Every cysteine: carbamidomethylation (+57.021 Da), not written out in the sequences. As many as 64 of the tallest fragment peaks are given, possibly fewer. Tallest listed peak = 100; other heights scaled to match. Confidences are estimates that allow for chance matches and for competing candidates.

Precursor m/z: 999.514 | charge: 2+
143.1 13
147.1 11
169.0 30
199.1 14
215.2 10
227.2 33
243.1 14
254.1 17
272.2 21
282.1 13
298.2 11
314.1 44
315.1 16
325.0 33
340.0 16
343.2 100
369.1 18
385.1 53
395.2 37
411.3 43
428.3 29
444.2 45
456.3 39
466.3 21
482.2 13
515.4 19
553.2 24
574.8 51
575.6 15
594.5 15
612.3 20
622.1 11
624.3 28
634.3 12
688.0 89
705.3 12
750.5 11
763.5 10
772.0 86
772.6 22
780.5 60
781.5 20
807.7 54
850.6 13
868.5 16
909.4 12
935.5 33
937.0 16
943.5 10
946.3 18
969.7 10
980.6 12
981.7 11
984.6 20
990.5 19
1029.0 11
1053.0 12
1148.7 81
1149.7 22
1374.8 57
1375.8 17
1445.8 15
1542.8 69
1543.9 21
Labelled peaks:
  147.1 y1 +K
  444.2 y4 +PEA
  515.4 y5 +A
  612.3 y6 +P
  780.5 y8 +PA
  909.4 y9 +E
  980.6 y10 +A
  1148.7 y12 +PA
  574.8 y12 2+
  1374.8 y14 +PE
  688.0 y14 2+
  1445.8 y15 +A
  1542.8 y16 +P
  772.0 y16 2+
  807.7 y17 2+ +A
  243.1 b2 +IE
  314.1 b3 +A
  385.1 b4 +A
  456.3 b5 +A
  553.2 b6 +P
  624.3 b7 +A
  850.6 b9 +PE
  215.2 a2
  428.3 a5
  990.5 p-H2O 2+
  781.5 y8 isotope
  1149.7 y12 isotope
  1375.8 y14 isotope
  1543.9 y16 isotope
Sequence: IEAAAPAPEPAAEPAPAPEAK
Reliability: almost certain, 99%
Backbone bonds with an ion: 14 of 20 | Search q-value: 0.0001

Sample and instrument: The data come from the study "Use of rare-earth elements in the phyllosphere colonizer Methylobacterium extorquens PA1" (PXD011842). The biological source of the sample is Methylorubrum extorquens PA1. Recorded for this sample: strain: PA1; material: bacterial cells. Cleaved with trypsin. Setup: Orbitrap Fusion, HCD. MS2 resolution: low (0.5 m/z tolerance).